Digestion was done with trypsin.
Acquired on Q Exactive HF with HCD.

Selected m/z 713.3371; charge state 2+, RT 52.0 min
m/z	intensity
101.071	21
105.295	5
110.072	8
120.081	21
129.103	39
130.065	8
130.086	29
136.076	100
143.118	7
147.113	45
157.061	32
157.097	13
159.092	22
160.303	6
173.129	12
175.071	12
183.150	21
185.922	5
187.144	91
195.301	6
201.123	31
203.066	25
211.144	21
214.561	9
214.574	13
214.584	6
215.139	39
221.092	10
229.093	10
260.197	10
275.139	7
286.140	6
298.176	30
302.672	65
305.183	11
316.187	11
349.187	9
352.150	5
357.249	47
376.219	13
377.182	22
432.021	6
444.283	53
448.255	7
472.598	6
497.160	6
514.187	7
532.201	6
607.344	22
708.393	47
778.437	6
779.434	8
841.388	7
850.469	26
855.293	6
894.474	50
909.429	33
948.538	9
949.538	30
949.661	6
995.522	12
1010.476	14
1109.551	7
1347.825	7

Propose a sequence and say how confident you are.
SDNNTWTYSPIK [0.99]

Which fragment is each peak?
y1 (147.113), y2 (260.197), y3 (357.249), y4 (444.283), y5 (607.344), y6 (708.393), y7 (894.474), y8 (995.522), b2 (203.066), b5 (532.201), y1-H2O (129.103), y1-NH3 (130.086), b5-H2O (514.187), a2 (175.071), int(SPI) (298.176), int(TYS) (352.150), imm(Y) (136.076), imm(W) (159.092)

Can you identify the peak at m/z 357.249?
Peak at m/z 357.249, assigned y3: the last 3 residues (PIK), charge 1+.

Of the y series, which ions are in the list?
y1, y2, y3, y4, y5, y6, y7 and y8.

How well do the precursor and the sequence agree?
Theory gives m/z 713.3359; the error is then +1.7 ppm.

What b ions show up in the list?
b2 and b5.